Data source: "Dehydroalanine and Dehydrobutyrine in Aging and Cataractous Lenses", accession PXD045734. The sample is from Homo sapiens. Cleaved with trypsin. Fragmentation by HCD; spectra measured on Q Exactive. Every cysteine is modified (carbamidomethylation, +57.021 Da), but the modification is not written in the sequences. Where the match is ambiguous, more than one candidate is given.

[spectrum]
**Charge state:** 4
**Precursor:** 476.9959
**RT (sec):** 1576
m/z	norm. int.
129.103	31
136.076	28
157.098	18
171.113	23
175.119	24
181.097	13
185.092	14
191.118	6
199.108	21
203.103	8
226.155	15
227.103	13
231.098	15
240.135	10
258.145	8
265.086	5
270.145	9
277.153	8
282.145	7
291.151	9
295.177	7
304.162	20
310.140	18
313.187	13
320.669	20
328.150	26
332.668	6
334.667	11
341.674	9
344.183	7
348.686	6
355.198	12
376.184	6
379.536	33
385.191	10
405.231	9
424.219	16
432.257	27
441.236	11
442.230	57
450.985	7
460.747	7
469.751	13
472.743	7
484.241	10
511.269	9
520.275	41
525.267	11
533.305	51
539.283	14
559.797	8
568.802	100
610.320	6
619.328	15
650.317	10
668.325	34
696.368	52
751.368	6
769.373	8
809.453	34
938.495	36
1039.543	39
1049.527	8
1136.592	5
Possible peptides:
1. SPKEPETPTELYTKER (95%)
2. PSKEPETPTELYTKER (5%)
The order of two neighbouring residues is in doubt.
Chemical formula: C83H133N21O30
Calculated mass: 1903.9527 Da
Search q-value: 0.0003
Protein match: Filensin (BFSP1, Q12934)
Species: Homo sapiens
Precursor neutral mass: 1903.954 Da
Order not fixed by the main ion series: S1-P2
Annotation (top candidate): 175.119 -> y1; 304.162 -> y2; 432.257 -> y3; 533.305 -> y4; 696.368 -> y5; 348.686 -> y5++; 809.453 -> y6; 405.231 -> y6++; 938.495 -> y7; 469.751 -> y7++; 1039.543 -> y8; 520.275 -> y8++; 1136.592 -> y9; 568.802 -> y9++; 379.536 -> y9+++; 619.328 -> y10++; 185.092 -> b2; 313.187 -> b3; 157.098 -> b3++; 442.230 -> b4; 539.283 -> b5; 270.145 -> b5++; 668.325 -> b6; 334.667 -> b6++; 769.373 -> b7; 385.191 -> b7++; 484.241 -> b9++; 460.747 -> y7-H2O++; 511.269 -> y8-H2O++; 559.797 -> y9-H2O++; 610.320 -> y10-H2O++; 295.177 -> b3-H2O; 424.219 -> b4-H2O; 650.317 -> b6-H2O; 751.368 -> b7-H2O; 376.184 -> b7-H2O++; 472.743 -> parent-NH3++++; 171.113 -> internal TP-CO; 181.097 -> internal TP-H2O; 199.108 -> internal TP; 203.103 -> internal ET-CO; 226.155 -> internal PK; 227.103 -> internal EP; 231.098 -> internal ET; 240.135 -> internal KE-H2O; 258.145 -> internal KE; 277.153 -> internal LY; 310.140 -> internal PET-H2O; 328.150 -> internal PET; 344.183 -> internal TEL; 355.198 -> internal PKE; 441.236 -> internal PTEL; 136.076 -> immonium Y